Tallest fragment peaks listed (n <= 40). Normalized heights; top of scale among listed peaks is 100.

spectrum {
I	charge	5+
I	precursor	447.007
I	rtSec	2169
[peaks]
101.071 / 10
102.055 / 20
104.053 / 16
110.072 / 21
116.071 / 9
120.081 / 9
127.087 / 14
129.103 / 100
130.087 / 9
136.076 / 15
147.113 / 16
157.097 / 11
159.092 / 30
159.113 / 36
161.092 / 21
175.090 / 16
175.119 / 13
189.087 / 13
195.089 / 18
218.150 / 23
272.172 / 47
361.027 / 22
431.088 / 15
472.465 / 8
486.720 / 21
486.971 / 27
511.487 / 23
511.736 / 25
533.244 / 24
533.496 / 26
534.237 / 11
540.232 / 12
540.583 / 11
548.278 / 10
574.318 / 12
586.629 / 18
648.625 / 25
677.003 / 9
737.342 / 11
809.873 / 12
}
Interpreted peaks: y1+ +K at 147.113, y2+ +A at 218.150, y6+ at 737.342, y17+++ at 648.625, b2+ +TS at 189.087, y1-H2O+ at 129.103, y1-NH3+ at 130.087, a2+ at 161.092, imm. Q at 101.071, imm. E at 102.055, imm. M at 104.053, imm. H at 110.072, imm. F at 120.081
Candidate sequences: {"TSVGHM[Oxidation]PSTKEEGHDFQEAK": "35%", "TSVGHMP[Oxidation]STKEEGHDFQEAK": "35%", "TSVGHMPSTKEEGH[Oxidation]DFQEAK": "20%"}
The peaks do not settle the modification site.

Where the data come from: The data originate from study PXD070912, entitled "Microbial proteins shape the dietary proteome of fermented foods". Experimental condition: material: tempeh; extract: SDS lysate, S-Trap tryptic peptides. Digested with trypsin. Setup: Orbitrap Exploris 480, HCD.